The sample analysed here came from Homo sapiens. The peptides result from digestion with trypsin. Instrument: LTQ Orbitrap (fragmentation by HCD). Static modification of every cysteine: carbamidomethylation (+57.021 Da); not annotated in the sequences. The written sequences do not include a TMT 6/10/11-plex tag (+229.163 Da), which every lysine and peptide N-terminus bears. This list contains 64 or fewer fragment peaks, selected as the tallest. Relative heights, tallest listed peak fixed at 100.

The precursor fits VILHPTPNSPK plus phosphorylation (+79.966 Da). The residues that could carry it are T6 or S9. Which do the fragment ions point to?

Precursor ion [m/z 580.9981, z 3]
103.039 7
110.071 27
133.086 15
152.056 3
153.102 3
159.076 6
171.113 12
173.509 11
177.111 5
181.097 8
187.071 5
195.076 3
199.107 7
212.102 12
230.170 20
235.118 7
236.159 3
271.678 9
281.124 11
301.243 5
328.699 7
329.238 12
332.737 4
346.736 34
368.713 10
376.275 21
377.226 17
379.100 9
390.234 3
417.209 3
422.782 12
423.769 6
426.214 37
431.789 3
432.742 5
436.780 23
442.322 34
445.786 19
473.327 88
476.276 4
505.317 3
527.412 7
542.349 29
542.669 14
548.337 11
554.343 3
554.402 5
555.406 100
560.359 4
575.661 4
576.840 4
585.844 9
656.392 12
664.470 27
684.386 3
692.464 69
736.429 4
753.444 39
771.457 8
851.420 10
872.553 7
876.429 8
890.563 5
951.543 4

y5 2+ at 426.214, b6 2+ at 445.786 and y5 at 851.420 can be explained by S9 but not by T6. VILHPTPNS[Phospho]PK, with S9 as the site.

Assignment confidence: 0.99
Assigned peaks: 376.275 [y1], 473.327 [y2], 851.420 [y5], 426.214 [y5 2+], 329.238 [b1], 442.322 [b2], 555.406 [b3], 692.464 [b4], 346.736 [b4 2+], 890.563 [b6], 445.786 [b6 2+], 542.349 [y3-H3PO4], 271.678 [y3-H3PO4 2+], 656.392 [y4-H3PO4], 328.699 [y4-H3PO4 2+], 753.444 [y5-H3PO4], 377.226 [y5-H3PO4 2+], 417.209 [y5-H2O 2+], 951.543 [y7-H3PO4], 476.276 [y7-H3PO4 2+], 872.553 [b6-H2O], 436.780 [b6-H2O 2+], 585.844 [b9-H3PO4 2+], 301.243 [a1], 527.412 [a3], 664.470 [a4], 548.337 [prec-H3PO4 3+], 171.113 [int(PT-CO)], 181.097 [int(PT-H2O)], 199.107 [int(PT)], 212.102 [int(PN)], 235.118 [int(HP)], 379.100 [int(PNS[Phospho])], 110.071 [imm(H)], 230.170 [whole tag]